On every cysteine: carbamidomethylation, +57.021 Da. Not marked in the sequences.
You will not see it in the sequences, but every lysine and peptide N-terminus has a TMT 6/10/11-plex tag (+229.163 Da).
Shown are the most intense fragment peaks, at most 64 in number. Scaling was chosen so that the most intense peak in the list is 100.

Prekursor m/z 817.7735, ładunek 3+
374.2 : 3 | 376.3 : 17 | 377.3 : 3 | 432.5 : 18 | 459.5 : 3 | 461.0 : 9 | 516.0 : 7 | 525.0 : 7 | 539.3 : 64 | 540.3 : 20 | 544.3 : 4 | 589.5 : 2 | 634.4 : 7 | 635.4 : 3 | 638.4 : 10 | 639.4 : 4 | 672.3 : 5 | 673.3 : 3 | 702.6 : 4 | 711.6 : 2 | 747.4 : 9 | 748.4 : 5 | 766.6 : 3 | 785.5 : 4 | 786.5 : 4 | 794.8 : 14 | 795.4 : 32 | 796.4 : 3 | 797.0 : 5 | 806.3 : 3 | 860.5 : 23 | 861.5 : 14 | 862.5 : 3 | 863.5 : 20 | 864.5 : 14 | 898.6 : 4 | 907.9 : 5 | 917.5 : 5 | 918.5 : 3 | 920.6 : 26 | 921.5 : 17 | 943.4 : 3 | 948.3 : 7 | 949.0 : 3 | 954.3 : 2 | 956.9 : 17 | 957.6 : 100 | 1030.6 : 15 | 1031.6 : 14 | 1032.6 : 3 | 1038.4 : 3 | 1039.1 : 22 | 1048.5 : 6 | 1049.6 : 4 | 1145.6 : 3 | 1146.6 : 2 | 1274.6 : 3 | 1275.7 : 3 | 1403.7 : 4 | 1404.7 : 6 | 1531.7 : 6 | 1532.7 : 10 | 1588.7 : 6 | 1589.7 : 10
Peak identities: {"376.3": "y1", "539.3": "y2", "638.4": "y3", "863.5": "y5", "432.5": "y5++", "920.6": "y6", "461.0": "y6++", "1048.5": "y7", "589.5": "y8++", "711.6": "y10++", "634.4": "b3", "747.4": "b4", "860.5": "b5", "917.5": "b6", "1030.6": "b7", "1145.6": "b8", "1274.6": "b9", "1403.7": "b10", "1531.7": "b11", "1588.7": "b12", "794.8": "b12++", "956.9": "b15++", "1404.7": "y10-NH3", "898.6": "b14-H2O++", "377.3": "y1 isotope", "540.3": "y2 isotope", "635.4": "b3 isotope", "639.4": "y3 isotope", "748.4": "b4 isotope", "861.5": "b5 isotope", "864.5": "y5 isotope", "918.5": "b6 isotope", "921.5": "y6 isotope", "1049.6": "y7 isotope", "1146.6": "b8 isotope"}
Proposed peptides:
1. CMILIGIDEEQGPQVYK (99%)
Mods: only the fixed ones
Calculated mass: 2450.2955 Da
Explained intensity: 58%
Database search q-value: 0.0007
Species: Homo sapiens
Precursor neutral mass: 2450.299 Da
Termini: one end was not made by the enzyme
Residues the ladder does not order: C1-I3, P13-Q14

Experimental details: Derived from Homo sapiens. Peptides were generated by digestion with trypsin. Instrument: Orbitrap Fusion Lumos (fragmentation by CID). Low-resolution MS/MS; allow 0.5 m/z on fragment masses.